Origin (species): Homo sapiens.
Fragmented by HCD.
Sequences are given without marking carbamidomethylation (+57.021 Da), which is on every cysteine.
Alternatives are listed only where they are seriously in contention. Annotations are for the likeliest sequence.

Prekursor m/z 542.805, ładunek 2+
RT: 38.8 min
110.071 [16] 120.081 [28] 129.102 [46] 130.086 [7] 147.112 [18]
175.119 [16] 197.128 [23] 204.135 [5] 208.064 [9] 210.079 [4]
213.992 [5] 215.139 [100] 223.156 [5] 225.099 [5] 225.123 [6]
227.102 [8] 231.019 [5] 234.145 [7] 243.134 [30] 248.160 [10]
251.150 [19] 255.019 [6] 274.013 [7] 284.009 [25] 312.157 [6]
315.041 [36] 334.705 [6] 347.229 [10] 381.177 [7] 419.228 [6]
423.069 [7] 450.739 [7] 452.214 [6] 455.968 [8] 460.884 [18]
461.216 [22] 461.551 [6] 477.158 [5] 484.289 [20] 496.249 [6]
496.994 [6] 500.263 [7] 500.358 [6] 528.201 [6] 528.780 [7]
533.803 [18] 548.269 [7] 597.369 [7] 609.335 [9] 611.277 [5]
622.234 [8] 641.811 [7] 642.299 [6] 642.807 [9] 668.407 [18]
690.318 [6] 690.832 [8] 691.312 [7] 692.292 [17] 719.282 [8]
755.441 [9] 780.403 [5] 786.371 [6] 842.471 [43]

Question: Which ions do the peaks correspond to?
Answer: immonium H at 110.071; y1-H2O at 129.102; y1-NH3 at 130.086; y1 at 147.112; a2 at 215.139; b2-H2O at 225.123; y2 at 234.145; b2 at 243.134; b3-H2O at 312.157; y6++ at 334.705; y3 at 347.229; y4 at 484.289; parent-H2O++ at 533.803; y5 at 597.369; y6 at 668.407; y7 at 755.441; y8 at 842.471

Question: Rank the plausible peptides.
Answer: ELSSALHLSK
Est. probability: 0.99

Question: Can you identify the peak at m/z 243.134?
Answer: The peak at m/z 243.134 belongs to b2, i.e. the first 2 residues (EL), charge 1+.